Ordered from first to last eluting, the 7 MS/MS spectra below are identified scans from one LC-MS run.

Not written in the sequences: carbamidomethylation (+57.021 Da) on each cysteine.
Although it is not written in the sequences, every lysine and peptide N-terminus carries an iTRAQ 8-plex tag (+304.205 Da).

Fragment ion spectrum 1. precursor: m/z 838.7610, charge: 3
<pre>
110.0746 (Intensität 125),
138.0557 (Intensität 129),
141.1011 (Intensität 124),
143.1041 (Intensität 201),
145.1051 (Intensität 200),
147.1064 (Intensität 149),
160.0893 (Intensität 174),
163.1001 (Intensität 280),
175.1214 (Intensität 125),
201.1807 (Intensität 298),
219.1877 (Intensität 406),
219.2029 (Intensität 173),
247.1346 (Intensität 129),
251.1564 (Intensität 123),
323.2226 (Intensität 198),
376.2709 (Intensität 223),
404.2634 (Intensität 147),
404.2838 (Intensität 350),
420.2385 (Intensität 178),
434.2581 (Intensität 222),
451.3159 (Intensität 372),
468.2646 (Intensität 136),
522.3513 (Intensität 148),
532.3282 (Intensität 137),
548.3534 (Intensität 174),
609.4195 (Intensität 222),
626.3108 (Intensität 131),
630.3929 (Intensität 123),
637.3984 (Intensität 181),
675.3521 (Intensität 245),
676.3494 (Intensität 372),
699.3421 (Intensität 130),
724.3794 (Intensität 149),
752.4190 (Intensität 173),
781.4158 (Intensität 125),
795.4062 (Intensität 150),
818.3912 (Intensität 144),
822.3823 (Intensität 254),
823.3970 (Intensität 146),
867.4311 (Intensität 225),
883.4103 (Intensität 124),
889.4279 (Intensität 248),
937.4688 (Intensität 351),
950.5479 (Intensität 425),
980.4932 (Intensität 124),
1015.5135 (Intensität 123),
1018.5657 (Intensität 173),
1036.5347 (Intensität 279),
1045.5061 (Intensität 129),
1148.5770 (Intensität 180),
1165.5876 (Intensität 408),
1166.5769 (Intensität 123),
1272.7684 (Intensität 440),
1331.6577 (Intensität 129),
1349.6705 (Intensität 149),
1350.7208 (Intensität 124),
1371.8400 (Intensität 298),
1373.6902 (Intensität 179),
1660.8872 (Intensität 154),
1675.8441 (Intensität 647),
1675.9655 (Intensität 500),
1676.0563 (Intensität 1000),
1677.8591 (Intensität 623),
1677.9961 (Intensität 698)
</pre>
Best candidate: ENQFNVEPGNTLDDDAK (prob. 99%)
Formula: C93[13C]14H168N28[15N]2O39
Bond coverage: 9 of 16
Neutral mass: 2513.261 Da
Ions assigned: 1165.5876 = b7+ | 451.3159 = y1+ | 676.3494 = b3+ | 937.4688 = b5+ | 1036.5347 = b6+ | 675.3521 = y10++ | 867.4311 = y5+ | 434.2581 = b1+ | 752.4190 = y4+ | 1349.6705 = y10+ | 522.3513 = y2+ | 1331.6577 = y10-H2O+

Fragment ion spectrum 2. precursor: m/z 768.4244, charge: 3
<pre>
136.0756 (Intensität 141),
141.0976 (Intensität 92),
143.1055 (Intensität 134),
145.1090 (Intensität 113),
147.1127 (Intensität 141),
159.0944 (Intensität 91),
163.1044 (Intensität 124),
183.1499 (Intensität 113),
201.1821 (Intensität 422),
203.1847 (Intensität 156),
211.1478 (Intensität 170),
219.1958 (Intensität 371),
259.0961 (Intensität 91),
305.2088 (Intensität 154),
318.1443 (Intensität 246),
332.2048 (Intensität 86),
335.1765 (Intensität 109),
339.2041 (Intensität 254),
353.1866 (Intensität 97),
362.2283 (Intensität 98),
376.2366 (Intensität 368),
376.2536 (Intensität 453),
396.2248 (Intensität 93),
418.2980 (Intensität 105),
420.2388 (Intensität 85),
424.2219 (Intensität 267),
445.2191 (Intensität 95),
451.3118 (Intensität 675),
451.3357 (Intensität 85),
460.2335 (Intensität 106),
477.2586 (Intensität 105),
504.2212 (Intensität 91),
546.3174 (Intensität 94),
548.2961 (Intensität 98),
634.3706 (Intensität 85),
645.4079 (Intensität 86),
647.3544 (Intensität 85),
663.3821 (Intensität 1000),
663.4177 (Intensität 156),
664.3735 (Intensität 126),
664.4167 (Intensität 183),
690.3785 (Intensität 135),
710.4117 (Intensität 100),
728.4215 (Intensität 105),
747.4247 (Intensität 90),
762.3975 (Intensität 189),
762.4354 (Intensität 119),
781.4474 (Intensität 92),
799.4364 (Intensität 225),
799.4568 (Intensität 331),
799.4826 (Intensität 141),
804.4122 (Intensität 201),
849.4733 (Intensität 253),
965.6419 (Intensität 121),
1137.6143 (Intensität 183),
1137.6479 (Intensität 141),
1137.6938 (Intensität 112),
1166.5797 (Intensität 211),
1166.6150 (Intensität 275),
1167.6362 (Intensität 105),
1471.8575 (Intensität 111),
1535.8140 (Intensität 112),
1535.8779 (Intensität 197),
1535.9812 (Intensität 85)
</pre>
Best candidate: APPASAPLQPGYWPDK (prob. 90%)
Formula: C94[13C]14H163N25[15N]2O28
Bond coverage: 7 of 15
Neutral mass: 2302.251 Da
Ions assigned: 451.3118 = y1+ | 376.2536 = b1+ | 799.4568 = b6+ | 1166.6150 = y7+ | 339.2041 = PLQ internal | 849.4733 = y4+ | 318.1443 = PGY internal | 305.2088 = cleaved tag | 136.0756 = immonium Y | 1137.6479 = b9+ | 762.4354 = p-H2O+++ | 728.4215 = b5+ | 710.4117 = b5-H2O+ | 396.2248 = LQPG internal | 781.4474 = b6-H2O+ | 159.0944 = immonium W | 504.2212 = PGYW internal | 332.2048 = y3++

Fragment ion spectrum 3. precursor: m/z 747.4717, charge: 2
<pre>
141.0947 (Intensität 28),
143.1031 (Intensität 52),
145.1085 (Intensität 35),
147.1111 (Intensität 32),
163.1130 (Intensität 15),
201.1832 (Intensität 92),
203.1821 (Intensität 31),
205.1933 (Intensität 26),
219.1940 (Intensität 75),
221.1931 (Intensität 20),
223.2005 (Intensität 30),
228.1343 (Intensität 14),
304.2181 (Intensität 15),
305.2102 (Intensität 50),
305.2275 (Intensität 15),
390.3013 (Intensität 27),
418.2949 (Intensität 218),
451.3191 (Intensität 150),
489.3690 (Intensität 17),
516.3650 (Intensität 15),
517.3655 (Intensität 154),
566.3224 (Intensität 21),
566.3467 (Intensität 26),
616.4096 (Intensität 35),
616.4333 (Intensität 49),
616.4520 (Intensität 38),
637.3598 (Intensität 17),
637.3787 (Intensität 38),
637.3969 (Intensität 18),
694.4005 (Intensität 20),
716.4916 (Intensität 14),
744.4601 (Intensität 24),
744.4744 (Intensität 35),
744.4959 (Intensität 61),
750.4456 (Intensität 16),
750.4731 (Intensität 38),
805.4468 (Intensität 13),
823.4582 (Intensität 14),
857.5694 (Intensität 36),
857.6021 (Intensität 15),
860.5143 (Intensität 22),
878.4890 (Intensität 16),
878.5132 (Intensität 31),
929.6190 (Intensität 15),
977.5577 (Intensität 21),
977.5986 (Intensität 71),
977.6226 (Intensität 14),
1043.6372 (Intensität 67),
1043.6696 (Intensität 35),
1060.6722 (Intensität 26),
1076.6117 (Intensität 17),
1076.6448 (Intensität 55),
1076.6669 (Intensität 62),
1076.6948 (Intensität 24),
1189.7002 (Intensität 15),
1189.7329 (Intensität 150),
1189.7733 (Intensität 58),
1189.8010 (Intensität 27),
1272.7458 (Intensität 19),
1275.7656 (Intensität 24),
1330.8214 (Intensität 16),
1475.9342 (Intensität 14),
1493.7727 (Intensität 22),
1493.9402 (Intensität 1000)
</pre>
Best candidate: LVVQLADK (prob. 99%)
Formula: C54[13C]14H120N16[15N]2O18
Bond coverage: 7 of 7
Neutral mass: 1492.929 Da
Ions assigned: 418.2949 = b1+ | 517.3655 = b2+ | 451.3191 = y1+ | 977.5986 = y6+ | 1043.6372 = b7+ | 1076.6669 = y7+ | 744.4959 = b4+ | 305.2102 = cleaved tag | 616.4333 = b3+ | 637.3787 = y3+ | 750.4731 = y4+ | 857.5694 = b5+ | 878.5132 = y5+ | 390.3013 = a1+ | 566.3467 = y2+ | 860.5143 = y5-H2O+ | 489.3690 = a2+

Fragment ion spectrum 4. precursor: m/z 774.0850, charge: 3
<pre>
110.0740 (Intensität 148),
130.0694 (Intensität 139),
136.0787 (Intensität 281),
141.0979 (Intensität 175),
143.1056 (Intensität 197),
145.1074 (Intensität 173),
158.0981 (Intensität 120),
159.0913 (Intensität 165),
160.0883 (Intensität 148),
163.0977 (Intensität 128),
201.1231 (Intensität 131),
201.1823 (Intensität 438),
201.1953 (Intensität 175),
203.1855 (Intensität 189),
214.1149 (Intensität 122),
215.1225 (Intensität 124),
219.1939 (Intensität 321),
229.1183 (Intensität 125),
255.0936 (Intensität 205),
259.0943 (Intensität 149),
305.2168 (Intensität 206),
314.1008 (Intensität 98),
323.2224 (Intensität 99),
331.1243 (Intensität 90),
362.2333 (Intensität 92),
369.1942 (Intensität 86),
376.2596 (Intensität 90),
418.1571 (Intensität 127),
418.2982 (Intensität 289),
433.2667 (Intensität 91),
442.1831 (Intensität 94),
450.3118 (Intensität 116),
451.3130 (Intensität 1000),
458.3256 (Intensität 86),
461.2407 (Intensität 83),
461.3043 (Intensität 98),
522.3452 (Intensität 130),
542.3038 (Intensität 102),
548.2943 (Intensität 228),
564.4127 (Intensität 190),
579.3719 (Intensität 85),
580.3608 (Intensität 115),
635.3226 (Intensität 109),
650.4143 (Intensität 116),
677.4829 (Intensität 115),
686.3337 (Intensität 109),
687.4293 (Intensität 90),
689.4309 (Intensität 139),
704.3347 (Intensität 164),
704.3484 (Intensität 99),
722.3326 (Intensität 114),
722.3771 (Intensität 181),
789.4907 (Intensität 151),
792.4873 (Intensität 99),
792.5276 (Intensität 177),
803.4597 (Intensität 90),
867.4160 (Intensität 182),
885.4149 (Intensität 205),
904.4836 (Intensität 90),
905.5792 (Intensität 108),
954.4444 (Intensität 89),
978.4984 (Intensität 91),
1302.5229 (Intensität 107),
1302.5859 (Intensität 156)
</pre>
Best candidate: GADSSYSSQDILDLLK (prob. 99%)
Formula: C87[13C]14H166N24[15N]2O35
Bond coverage: 11 of 15
Neutral mass: 2319.233 Da
Ions assigned: 451.3130 = y1+ | 548.2943 = b3+ | 885.4149 = b6+ | 564.4127 = y2+ | 867.4160 = b6-H2O+ | 792.5276 = y4+ | 1302.5859 = b10+ | 418.1571 = SSQD internal | 677.4829 = y3+ | 635.3226 = b4+ | 905.5792 = y5+ | 704.3484 = b5-H2O+ | 362.2333 = b1+ | 433.2667 = b2+ | 331.1243 = SQD internal | 954.4444 = b7-H2O+

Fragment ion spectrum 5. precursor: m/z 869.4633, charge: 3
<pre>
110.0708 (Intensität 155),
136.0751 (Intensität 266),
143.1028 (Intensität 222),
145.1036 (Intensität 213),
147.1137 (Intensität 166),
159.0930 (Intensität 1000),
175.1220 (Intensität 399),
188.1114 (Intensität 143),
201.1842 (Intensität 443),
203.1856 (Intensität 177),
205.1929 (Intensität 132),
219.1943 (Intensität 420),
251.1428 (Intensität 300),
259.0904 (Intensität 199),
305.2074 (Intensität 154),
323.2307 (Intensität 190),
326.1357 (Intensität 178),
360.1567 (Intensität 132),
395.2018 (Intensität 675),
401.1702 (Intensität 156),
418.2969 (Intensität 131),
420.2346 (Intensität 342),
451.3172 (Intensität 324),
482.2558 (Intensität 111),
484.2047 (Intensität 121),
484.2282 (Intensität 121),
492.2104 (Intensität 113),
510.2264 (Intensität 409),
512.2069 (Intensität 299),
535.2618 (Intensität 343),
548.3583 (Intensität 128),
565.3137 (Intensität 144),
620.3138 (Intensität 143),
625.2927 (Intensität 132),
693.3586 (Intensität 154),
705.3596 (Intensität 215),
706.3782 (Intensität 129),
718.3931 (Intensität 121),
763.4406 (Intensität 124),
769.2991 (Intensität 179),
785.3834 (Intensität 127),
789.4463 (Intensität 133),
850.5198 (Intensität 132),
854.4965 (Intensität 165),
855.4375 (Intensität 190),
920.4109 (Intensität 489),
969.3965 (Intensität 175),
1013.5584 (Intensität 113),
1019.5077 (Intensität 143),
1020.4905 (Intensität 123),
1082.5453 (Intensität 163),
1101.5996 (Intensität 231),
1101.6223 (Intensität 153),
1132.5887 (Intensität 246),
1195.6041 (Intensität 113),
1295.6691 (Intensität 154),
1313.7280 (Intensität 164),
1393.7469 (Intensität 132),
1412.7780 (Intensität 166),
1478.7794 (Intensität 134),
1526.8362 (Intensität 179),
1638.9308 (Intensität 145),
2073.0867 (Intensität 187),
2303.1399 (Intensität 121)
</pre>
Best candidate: DDVREPIPSVLLSLSGDNGYR (prob. 90%)
Formula: C106[13C]7H184N31[15N]O38
Bond coverage: 8 of 20
Neutral mass: 2605.368 Da
Ions assigned: 395.2018 = y3+ | 175.1220 = y1+ | 535.2618 = b2+ | 420.2346 = b1+ | 136.0751 = immonium Y | 1412.7780 = b10+ | 854.4965 = b13-H2O++ | 1295.6691 = b9-H2O+ | 1638.9308 = b12+ | 565.3137 = b7++ | 763.4406 = b11++ | 492.2104 = y4-NH3+

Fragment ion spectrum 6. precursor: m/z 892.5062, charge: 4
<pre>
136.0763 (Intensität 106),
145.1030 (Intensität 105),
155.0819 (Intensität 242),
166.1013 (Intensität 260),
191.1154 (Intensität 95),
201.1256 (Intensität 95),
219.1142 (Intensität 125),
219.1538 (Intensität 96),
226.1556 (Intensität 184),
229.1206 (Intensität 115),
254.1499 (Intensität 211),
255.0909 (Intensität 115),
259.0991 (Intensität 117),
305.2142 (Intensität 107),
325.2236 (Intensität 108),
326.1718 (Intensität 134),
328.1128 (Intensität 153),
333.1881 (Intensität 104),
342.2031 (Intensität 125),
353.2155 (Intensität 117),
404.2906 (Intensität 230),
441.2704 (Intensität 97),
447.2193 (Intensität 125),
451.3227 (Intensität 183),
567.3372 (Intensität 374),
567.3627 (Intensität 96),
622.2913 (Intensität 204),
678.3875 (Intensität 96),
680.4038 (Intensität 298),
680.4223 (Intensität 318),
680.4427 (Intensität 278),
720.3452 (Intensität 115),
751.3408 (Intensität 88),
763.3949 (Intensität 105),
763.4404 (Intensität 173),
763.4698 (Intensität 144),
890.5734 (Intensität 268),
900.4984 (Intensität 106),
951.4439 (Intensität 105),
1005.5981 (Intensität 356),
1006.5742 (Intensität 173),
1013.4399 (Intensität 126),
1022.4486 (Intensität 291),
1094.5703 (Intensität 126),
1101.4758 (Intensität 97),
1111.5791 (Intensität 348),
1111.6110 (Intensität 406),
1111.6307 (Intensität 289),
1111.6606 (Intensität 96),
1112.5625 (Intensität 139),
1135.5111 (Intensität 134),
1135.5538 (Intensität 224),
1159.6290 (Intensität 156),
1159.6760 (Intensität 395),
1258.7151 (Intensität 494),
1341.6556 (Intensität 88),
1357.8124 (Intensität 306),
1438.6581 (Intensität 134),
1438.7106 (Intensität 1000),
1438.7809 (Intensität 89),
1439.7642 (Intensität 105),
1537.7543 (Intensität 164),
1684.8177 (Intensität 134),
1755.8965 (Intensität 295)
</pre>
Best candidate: VYLPIDPGVVLLDIAFVPDDPNHGFLLGTR (prob. 99%)
Formula: C161[13C]7H260N39[15N]O45
Bond coverage: 16 of 29
Neutral mass: 3565.996 Da
Ions assigned: 1438.7106 = y13+ | 1258.7151 = b9+ | 1111.6110 = y10+ | 1159.6760 = b8+ | 567.3372 = b2+ | 1005.5981 = b6+ | 680.4223 = b3+ | 1357.8124 = b10+ | 1755.8965 = y16+ | 890.5734 = b5+ | 155.0819 = PG internal | 254.1499 = PGV internal | 763.4404 = y7+ | 1537.7543 = y14+ | 328.1128 = PDD internal | 326.1718 = PID internal | 1684.8177 = y15+ | 1094.5703 = y10-NH3+ | 342.2031 = LLD internal | 219.1142 = AF internal | 353.2155 = PGVV internal | 229.1206 = ID internal | 305.2142 = cleaved tag | 136.0763 = immonium Y | 900.4984 = y8+ | 333.1881 = y3+ | 441.2704 = VLLD internal | 201.1256 = ID-CO internal | 1341.6556 = y12+

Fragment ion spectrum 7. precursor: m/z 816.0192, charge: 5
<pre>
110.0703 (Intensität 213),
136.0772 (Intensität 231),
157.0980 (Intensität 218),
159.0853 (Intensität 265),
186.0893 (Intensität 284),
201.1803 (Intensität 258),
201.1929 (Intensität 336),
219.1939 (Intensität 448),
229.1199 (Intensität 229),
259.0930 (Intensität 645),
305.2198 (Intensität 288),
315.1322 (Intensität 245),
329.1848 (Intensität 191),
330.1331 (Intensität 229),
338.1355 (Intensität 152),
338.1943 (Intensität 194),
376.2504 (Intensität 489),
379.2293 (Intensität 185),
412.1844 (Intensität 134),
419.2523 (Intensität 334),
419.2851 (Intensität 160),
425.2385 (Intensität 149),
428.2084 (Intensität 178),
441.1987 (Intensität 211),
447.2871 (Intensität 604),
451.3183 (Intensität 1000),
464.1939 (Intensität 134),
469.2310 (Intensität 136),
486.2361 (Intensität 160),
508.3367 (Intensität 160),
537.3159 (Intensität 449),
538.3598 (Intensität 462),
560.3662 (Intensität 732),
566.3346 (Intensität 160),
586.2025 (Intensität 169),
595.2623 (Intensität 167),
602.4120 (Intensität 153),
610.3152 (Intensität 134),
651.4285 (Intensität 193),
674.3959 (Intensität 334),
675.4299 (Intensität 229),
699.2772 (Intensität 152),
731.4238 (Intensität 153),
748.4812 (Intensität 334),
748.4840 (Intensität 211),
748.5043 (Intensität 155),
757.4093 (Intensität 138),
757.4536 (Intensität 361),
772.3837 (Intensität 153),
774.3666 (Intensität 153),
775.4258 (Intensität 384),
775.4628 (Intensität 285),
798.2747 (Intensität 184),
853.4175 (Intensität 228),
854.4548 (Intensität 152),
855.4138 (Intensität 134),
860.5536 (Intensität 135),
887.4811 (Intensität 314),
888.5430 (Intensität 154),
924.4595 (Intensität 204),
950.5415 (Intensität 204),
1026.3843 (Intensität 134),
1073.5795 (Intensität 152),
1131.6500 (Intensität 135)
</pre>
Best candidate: AAINTLNAGVEEAMNWLLSHMDDPDIDSPISK (prob. 90%)
Formula: C163[13C]14H283N45[15N]2O58S2
Bond coverage: 10 of 31
Neutral mass: 4075.060 Da
Ions assigned: 451.3183 = y1+ | 560.3662 = b3+ | 447.2871 = b2+ | 376.2504 = b1+ | 538.3598 = y2+ | 757.4536 = b5-H2O+ | 775.4628 = b5+ | 110.0703 = immonium H | 441.1987 = DPDI internal | 748.4840 = y4+ | 950.5415 = y6+ | 651.4285 = y3+ | 419.2851 = a2+ | 888.5430 = b6+ | 860.5536 = a6+

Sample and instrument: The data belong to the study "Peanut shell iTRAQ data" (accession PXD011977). The sample is from Arachis hypogaea. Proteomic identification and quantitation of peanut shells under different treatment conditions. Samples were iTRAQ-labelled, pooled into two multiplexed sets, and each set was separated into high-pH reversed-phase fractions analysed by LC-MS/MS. Conditions of this sample: run type: fraction series; material: shell; extract: high-pH reversed-phase peptide fraction; itraq channels: mixed treatment conditions. The digest was prepared with trypsin. Tandem mass spectra were obtained on TripleTOF 5600.